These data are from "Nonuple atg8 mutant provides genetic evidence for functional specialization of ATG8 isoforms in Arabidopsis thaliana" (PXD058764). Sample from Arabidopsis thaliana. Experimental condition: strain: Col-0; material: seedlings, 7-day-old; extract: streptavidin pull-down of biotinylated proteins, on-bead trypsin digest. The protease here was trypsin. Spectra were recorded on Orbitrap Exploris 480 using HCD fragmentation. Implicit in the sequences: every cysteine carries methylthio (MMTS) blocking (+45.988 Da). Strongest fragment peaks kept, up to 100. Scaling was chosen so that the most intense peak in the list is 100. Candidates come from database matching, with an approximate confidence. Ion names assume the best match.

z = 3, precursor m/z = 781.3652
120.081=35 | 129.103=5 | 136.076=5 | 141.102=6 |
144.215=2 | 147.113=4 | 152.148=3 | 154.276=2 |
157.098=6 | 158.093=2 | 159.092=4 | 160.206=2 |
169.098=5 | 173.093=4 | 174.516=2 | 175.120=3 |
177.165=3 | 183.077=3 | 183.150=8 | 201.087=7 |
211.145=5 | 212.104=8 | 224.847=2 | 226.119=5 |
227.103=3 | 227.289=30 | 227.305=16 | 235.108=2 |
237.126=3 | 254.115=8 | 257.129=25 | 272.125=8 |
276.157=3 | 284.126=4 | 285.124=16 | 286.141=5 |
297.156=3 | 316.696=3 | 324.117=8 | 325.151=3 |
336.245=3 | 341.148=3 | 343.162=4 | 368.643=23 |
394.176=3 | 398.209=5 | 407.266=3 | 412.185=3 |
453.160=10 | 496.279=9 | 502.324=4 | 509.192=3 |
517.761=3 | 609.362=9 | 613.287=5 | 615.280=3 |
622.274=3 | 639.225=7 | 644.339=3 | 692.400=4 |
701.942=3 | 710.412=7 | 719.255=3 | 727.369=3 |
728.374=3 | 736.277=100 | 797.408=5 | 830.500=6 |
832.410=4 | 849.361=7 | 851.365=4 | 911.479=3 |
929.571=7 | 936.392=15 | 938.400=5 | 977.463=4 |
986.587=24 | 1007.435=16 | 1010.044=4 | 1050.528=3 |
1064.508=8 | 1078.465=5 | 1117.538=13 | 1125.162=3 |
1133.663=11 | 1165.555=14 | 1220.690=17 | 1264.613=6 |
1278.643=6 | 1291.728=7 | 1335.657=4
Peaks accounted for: {"175.12": "y1 +R", "324.12": "y2 +C", "453.16": "y3 +E", "639.23": "y5 +AD", "736.28": "y6 +P", "368.64": "y6^2", "849.36": "y7 +L", "936.39": "y8 +S", "1007.44": "y9 +A", "1078.47": "y10 +A", "157.10": "b2 +VG", "286.14": "b3 +E", "496.28": "b5 +PI", "609.36": "b6 +L", "710.41": "b7 +T", "1117.54": "b10 +YED", "1264.61": "b11 +F", "1335.66": "b12 +A", "158.09": "y1-17", "719.26": "y6-17", "692.40": "b7-18", "129.10": "a2", "141.10": "int PA-28", "169.10": "int PA", "183.15": "int PI-28", "211.15": "int PI", "227.10": "int EP", "284.13": "int GEP", "509.19": "int TYED", "120.08": "immonium F", "136.08": "immonium Y"}
Matches: {"VGEPILTYEDFAASLPADECR": "90%"}
PTMs: only the fixed ones; Calculated mass: 2341.0606 Da; Precursor mass error: +5.6 ppm; Matched intensity: 49%; Precursor neutral mass: 2341.074 Da